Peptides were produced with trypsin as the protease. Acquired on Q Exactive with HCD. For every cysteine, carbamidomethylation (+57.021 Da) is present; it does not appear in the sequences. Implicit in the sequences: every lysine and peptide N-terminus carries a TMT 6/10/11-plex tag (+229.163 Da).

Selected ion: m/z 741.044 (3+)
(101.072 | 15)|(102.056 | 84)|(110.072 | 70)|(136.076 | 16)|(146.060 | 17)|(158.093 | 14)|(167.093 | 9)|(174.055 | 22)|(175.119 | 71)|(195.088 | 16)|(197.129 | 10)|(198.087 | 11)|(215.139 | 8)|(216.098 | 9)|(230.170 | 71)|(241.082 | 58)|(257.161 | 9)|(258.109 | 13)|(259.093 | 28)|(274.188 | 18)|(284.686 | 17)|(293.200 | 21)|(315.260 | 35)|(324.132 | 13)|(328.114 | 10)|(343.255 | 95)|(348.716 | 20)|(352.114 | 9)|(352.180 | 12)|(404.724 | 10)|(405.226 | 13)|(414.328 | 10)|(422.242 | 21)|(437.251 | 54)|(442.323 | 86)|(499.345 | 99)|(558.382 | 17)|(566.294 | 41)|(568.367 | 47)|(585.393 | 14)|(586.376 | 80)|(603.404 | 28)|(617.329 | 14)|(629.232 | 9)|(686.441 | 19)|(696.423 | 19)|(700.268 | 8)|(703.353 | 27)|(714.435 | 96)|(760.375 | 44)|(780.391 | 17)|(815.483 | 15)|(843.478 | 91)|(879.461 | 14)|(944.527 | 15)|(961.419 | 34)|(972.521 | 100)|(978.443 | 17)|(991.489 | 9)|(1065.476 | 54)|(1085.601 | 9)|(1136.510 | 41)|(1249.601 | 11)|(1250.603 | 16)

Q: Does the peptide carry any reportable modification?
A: Yes, dioxidation on W11.

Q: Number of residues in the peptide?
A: Number of residues: 17.

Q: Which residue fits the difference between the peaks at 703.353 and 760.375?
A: The residue mass of glycine (G) is 57.021, which matches the gap of 57.022.

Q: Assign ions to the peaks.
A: 101.072: imm(Q); 102.056: imm(E); 110.072: imm(H); 136.076: imm(Y); 158.093: y1-NH3; 167.093: GH-CO internal; 175.119: y1; 195.088: GH internal; 198.087: SQ-H2O internal; 216.098: SQ internal; 230.170: cleaved tag; 241.082: EE-H2O internal; 257.161: y2-NH3; 258.109: QE internal; 259.093: EE internal; 274.188: y2; 315.260: a1; 324.132: GHE internal; 343.255: b1; 352.180: y5++; 414.328: a2; 437.251: y3; 442.323: b2; 499.345: b3; 558.382: a4; 566.294: y4; 568.367: b4-H2O; 586.376: b4; 686.441: a5; 696.423: b5-H2O; 703.353: y5; 714.435: b5; 760.375: y6; 815.483: a6; 843.478: b6; 944.527: a7; 961.419: y7-NH3; 972.521: b7; 978.443: y7; 1065.476: y8; 1085.601: b8; 1136.510: y9; 1249.601: y10; 1250.603: y10 isotope

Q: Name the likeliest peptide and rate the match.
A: LVGSQEELASW[+31.9898]GHEYVR, 90%

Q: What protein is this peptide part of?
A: 26S proteasome non-ATPase regulatory subunit 2 (Psmd2, Q8VDM4), residues 144 to 160.